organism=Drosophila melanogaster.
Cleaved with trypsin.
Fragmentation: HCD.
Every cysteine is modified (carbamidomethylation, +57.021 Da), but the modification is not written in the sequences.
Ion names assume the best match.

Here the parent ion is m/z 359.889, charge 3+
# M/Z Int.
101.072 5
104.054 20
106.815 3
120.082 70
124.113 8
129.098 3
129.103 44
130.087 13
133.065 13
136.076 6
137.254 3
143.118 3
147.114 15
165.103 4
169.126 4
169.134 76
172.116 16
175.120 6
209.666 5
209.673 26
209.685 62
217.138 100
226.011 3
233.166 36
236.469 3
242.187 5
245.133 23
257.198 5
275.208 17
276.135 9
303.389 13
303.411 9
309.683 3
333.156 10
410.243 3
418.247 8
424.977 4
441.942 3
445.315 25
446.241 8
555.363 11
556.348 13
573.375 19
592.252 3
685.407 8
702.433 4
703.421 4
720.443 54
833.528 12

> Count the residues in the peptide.
9 residues in total.

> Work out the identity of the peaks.
147.114 = y1, 275.208 = y2, 445.315 = y4, 573.375 = y5, 720.443 = y6, 833.528 = y7, 245.133 = b2, 129.103 = y1-H2O, 130.087 = y1-NH3, 257.198 = y2-H2O, 556.348 = y5-NH3, 703.421 = y6-NH3, 217.138 = a2, 242.187 = internal-LK, 276.135 = internal-FQ, 333.156 = internal-FQG, 446.241 = internal-LFQG, 101.072 = Imm-Q, 104.054 = Imm-M, 120.082 = Imm-F

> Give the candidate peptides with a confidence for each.
LMLFQGLKK
Confidence: very high

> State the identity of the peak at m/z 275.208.
At m/z 275.208: y2, corresponding to the last 2 residues (KK), charge 1+.

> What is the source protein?
GH07821p (mRpS22, Q9VAY9), residues 378 to 386.